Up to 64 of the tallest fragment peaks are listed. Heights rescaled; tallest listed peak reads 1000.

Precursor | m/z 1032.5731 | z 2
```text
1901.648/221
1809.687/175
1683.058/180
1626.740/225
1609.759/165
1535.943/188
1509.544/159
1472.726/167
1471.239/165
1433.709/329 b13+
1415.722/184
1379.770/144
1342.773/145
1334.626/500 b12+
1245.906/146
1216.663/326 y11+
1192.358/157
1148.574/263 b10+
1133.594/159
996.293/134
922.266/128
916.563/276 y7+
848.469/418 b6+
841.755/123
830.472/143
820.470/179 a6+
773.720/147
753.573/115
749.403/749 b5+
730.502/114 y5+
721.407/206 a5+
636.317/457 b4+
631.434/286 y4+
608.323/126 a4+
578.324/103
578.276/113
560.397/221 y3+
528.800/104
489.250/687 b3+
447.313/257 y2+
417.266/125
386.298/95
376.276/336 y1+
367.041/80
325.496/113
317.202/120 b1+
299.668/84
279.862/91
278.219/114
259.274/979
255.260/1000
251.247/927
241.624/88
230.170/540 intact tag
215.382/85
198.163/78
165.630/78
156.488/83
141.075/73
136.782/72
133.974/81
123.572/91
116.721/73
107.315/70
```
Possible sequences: {"(+229.16)-SGDFLVGAGDGEVALAK(+229.16)": "99%"}
Modified residues: a TMT 6/10/11-plex tag on the N-terminus and a TMT 6/10/11-plex tag on K17 | Mass error: +0.6 ppm | Bond coverage: 11 of 16 | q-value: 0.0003 | Precursor neutral mass: 2063.132 Da

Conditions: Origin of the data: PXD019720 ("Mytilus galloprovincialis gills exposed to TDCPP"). In terms of species, the sample is from Mytilus galloprovincialis. Sample conditions: run type: fraction series; material: gills; mixed conditions: control, solvent control (acetone) and TDCPP 10 µg/L at 7 and 28 days; extract: high pH reversed-phase peptide fraction; fraction: fraction 4. Digest: trypsin. Acquisition was done on LTQ Orbitrap Elite.